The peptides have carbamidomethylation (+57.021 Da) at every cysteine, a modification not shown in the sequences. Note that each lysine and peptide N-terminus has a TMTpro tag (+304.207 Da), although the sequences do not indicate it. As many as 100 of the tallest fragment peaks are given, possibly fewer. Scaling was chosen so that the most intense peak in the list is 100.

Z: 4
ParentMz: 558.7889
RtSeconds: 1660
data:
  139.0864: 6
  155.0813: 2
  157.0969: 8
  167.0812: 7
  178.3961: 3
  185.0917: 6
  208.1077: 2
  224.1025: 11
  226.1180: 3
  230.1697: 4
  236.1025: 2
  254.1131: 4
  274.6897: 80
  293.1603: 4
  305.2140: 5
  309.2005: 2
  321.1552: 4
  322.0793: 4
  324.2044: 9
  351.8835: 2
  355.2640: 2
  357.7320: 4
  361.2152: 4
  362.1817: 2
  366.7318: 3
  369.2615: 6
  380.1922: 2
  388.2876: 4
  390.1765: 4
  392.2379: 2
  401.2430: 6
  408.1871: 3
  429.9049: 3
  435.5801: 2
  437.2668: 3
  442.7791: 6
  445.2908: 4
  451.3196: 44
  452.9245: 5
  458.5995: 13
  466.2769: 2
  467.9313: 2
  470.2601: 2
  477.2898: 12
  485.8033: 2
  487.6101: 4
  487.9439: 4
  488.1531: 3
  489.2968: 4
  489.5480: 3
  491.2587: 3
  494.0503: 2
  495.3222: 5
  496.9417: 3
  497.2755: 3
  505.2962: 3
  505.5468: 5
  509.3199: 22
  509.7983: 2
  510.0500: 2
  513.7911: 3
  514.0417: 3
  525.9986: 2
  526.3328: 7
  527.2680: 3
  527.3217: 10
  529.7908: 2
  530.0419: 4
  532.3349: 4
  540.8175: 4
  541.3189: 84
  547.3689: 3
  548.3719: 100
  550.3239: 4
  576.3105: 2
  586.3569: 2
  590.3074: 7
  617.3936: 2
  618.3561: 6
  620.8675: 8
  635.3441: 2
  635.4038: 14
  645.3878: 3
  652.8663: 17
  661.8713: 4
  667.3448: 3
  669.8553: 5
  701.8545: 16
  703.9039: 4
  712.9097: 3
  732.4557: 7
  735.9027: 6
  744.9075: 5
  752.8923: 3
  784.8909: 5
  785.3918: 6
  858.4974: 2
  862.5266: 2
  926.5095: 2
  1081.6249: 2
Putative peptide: KM(+15.99)S(+79.97)QPGS(+79.97)PSPK
Probability: 99%
Chemical formula: C72[13C]21H159N17[15N]6O32P2S
Theoretical neutral mass: 2231.1244 Da
Cleavages seen: 8 of 10
Source protein: Chromodomain-helicase-DNA-binding protein 4 (CHD4, Q14839)
Location: 1529-1539
Organism: Homo sapiens
Precursor neutral mass: 2231.126 Da
Order not fixed by the main ion series: S3-Q4, P5-G6
Peaks accounted for: y1 451.3196, y2 548.3719, y2^2 274.6897, y3 635.4038, y4 732.4557, y4^2 366.7318, y7^2 527.2680, b1^2 369.2615, b2^2 442.7791, b4^2 590.3074, b6^2 667.3448, y3-18 617.3936, y3-18^2 309.2005, y5-98^2 401.2430, y6-98 858.4974, b3-98^2 477.2898, b4-98 1081.6249, b4-98^2 541.3189, b6-98^2 618.3561, b7-98^2 701.8545, PG internal 155.0813, PS-28 internal 157.0969, PS-18 internal 167.0812, PS internal 185.0917, QP internal 226.1180, PGS(+79.97) internal 322.0793, tag ion 305.2140

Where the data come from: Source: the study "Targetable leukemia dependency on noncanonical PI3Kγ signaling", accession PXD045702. Organism of origin: Homo sapiens. The sample: extract: phosphopeptide enrichment (Fe-NTA). The protease here was trypsin. Instrument used: Orbitrap Fusion Lumos. Fragmentation used: HCD.